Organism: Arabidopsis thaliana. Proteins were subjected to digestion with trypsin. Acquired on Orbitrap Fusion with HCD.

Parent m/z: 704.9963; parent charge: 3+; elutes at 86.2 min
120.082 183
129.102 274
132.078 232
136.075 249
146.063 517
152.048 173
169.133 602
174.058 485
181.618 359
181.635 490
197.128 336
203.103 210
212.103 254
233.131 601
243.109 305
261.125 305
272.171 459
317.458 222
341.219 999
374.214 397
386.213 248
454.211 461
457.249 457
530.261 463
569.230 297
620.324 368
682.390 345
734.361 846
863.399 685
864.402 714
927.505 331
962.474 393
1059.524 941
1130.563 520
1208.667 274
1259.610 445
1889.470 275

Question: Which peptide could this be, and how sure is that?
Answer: (ac)-MDPNNQIQAPVENYANPR (99%)

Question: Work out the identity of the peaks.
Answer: y2 at 272.171, y3 at 386.213, y4 at 457.249, y5 at 620.324, y6 at 734.361, y7 at 863.399, y8 at 962.474, y9 at 1059.524, y9²⁺ at 530.261, y10 at 1130.563, b1 at 174.058, a1 at 146.063, PV-CO internal at 169.133, PV internal at 197.128, PN internal at 212.103, NQ internal at 243.109, imm Y at 136.075, y7 iso1 at 864.402

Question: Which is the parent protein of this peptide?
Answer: Golgi apparatus membrane protein-like protein ECHIDNA (ECH, Q8LEK2), residues 1 to 18; it is shared, with other genes numbering 1.

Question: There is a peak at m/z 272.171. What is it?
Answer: The signal at m/z 272.171 corresponds to y2, namely the last 2 residues (PR), charge 1+.

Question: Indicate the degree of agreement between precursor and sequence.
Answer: The calculated m/z equals 704.9971; accordingly, the error equals -1.1 ppm.

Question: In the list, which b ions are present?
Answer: b1.